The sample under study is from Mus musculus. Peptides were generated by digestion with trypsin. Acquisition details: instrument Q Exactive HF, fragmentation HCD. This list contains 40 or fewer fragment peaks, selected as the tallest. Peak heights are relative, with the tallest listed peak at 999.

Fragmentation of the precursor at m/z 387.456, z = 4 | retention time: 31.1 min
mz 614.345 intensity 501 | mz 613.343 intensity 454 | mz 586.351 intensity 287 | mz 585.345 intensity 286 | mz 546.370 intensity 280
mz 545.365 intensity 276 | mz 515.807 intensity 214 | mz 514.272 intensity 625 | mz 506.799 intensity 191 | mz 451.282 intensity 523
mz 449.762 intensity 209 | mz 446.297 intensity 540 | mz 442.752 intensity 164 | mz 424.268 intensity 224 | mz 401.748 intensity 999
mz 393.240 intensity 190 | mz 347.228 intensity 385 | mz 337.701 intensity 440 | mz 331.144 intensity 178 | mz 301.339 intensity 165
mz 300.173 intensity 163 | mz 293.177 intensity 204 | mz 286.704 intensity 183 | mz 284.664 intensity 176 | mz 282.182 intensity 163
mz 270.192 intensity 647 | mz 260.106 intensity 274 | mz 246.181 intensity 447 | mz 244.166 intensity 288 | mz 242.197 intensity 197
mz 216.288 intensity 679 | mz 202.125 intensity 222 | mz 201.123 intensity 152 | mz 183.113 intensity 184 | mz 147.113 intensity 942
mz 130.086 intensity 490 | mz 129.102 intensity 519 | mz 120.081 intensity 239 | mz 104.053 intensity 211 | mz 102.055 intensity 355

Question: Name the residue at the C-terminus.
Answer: Lysine, written K.

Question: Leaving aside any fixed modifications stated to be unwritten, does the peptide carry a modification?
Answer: Negative.

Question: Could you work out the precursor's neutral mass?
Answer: 1545.795 Da, which is the difference m/z − 1.00728 multiplied by 4.

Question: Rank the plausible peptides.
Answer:
- MQAGEEVTELRRK	high

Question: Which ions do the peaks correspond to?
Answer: imm. E at 102.055 | imm. M at 104.053 | y(1)-H2O at 129.102 | y(1)-NH3 at 130.086 | y(1) at 147.113 | b(2) at 260.106 | y(4)^2 at 286.704 | b(3) at 331.144 | y(6)-NH3^2 at 393.240 | y(6)^2 at 401.748 | y(7)^2 at 451.282 | y(8)-H2O^2 at 506.799 | y(8)^2 at 515.807
Probable co-eluting peptide: SARAQVVVTVK, charge 3, m/z 386.57; its peaks: y(2) at 246.181 | y(3) at 347.228 | y(4) at 446.297 | b(5) at 514.272 | y(5) at 545.365 | b(6) at 613.343